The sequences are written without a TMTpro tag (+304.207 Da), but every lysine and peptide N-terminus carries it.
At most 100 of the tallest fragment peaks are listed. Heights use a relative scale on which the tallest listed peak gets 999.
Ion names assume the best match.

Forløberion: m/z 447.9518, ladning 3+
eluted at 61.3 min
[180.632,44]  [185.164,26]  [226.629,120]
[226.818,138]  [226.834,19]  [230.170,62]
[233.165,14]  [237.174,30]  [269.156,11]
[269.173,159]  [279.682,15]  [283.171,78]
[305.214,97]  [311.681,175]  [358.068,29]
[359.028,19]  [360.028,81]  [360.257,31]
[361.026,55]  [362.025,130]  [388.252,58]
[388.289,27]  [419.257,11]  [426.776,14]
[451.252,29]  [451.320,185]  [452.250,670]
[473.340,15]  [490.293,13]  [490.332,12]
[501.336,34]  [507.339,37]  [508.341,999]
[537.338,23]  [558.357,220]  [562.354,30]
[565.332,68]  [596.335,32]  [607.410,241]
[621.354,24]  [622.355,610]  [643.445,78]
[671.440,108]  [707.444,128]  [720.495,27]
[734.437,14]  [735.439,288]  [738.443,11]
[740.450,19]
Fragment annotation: y1+ +K 451.320, y2+ +G 508.341, y3+ +V 607.410, y4+ +L 720.495, b1+ +M[Oxidation] 452.250, b2+ +I 565.332, b3+ +G 622.355, b4+ +L 735.439, y2-H2O+ 490.332, b2-CH4SO+ 501.336, b3-CH4SO+ 558.357, b4-CH4SO+ 671.440, a2+ 537.338, a4+ 707.444, tag ion 305.214
First choice: M[Oxidation]IGLVGK
Conf.: 0.99
Modified residues: oxidation on M1; Monoisotopic mass: 1340.8347 Da; Share of listed intensity explained: 69%; Bonds covered: 6 of 6; Order taken from the database: none

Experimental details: The peptides result from digestion with trypsin. Data were collected on Orbitrap Fusion Lumos.